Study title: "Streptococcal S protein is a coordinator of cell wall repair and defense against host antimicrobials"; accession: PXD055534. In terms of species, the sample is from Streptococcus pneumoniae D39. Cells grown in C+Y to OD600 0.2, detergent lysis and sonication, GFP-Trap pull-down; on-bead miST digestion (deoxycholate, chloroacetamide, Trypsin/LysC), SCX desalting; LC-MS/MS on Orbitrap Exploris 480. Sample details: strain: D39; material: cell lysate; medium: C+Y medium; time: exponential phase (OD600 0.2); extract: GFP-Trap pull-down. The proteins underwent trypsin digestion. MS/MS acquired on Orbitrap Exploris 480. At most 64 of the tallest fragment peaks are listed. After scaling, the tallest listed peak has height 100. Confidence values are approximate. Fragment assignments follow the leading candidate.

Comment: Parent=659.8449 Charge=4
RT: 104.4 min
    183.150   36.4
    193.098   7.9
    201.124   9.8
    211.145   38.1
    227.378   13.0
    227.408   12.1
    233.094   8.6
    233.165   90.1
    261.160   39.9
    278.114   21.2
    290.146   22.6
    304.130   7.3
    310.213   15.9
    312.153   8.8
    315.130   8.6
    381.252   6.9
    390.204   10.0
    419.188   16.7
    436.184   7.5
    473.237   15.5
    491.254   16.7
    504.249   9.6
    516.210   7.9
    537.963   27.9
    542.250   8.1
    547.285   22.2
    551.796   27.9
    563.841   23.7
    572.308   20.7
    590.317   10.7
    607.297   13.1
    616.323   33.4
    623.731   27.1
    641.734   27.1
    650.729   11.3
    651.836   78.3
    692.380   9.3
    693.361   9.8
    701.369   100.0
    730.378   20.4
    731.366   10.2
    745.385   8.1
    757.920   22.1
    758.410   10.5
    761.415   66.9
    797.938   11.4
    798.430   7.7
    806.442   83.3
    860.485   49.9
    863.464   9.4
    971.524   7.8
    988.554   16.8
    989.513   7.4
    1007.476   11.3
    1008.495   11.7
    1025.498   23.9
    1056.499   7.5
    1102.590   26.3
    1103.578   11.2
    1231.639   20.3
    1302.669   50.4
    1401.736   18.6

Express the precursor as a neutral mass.
It is 2635.350 Da, since (m/z − 1.00728) × 4 gives that value.

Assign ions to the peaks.
y2 +DR = 290.146, y3 +E = 419.188, y4 +K = 547.285, y6 +TL = 761.415, y7 +V = 860.485, y8 +Q = 988.554, y9 +N = 1102.590, y9 2+ = 551.796, y10 +E = 1231.639, y10 2+ = 616.323, y11 +A = 1302.669, y11 2+ = 651.836, y12 +V = 1401.736, y12 2+ = 701.369, y13 2+ +L = 757.920, y14 2+ +P = 806.442, y14 3+ = 537.963, y15 2+ +N = 863.464, b2 +FI = 261.160, b3 +E = 390.204, b4 +T = 491.254, b5 +V = 590.317, b9 = 1025.498, y8-NH3 = 971.524, y14-NH3 2+ = 797.938, b4-H2O = 473.237, b5-H2O = 572.308, b7-H2O = 730.378, b9-H2O = 1007.476, a2 = 233.165, int. PL-CO = 183.150, int. TV = 201.124, int. PL = 211.145, int. YN = 278.114, int. PLV = 310.213, int. AEN = 315.130, int. PLVA = 381.252, int. GTYN = 436.184

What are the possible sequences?
FIETVGTYNPLVAENQVTLKEDR
Posterior probability: 0.99